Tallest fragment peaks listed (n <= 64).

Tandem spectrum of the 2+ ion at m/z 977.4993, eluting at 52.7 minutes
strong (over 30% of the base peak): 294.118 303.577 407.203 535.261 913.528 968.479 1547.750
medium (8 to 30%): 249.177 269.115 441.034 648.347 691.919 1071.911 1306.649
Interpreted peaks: b2 (294.118), b3 (407.203), b4 (535.261), b5 (648.347), p-H2O^2 (968.479), y12 (1306.649)
Matches:
- [Formyl]-QHLQIQSSQSSLDDVIK - toss-up

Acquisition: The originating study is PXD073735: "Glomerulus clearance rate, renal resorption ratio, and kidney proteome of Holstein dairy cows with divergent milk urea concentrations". Taxonomy: Bos taurus. Recorded for this sample: strain: German Holstein; material: kidney cortex and medulla; medium: total mixed ration, 15% crude protein. Protease for the digest: trypsin. Instrument of acquisition: Q Exactive HF.